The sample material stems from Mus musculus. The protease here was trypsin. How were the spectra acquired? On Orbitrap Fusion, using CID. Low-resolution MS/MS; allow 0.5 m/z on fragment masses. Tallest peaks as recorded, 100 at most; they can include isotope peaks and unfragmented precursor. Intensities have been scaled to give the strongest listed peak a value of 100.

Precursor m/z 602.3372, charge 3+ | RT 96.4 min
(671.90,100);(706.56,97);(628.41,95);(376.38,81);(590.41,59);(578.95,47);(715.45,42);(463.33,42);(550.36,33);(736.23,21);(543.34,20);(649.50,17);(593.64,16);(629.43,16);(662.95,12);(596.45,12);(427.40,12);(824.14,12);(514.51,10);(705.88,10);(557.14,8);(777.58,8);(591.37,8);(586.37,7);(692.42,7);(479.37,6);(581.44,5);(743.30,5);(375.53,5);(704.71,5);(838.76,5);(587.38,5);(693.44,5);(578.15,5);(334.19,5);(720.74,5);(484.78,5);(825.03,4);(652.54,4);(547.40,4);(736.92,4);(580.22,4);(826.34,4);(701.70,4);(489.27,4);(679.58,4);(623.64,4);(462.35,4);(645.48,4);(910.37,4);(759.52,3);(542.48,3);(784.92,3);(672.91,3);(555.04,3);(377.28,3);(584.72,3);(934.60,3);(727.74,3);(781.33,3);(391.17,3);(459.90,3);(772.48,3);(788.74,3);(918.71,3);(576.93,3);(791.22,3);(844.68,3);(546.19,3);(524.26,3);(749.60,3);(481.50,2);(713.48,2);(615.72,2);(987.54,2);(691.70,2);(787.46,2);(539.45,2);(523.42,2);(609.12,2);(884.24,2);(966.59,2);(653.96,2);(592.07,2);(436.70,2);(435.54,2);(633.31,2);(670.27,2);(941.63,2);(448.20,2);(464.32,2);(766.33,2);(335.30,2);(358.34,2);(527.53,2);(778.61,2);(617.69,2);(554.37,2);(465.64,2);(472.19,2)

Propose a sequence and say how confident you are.
1. (tmt)-EDAEAVLAGAVSSK(tmt) (99%)

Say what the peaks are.
y1 at 376.38 | y1 13C at 377.28 | y2 at 463.33 | y2 13C at 464.32 | b9^2 at 543.34 | y3 at 550.36 | b10^2 at 578.95 | parent-H2O^3 at 596.45 | b11^2 at 628.41 | y4 at 649.50 | b12-H2O^2 at 662.95 | b12^2 at 671.90 | b13-H2O^2 at 706.56 | b13^2 at 715.45 | y6 at 777.58 | y6 13C at 778.61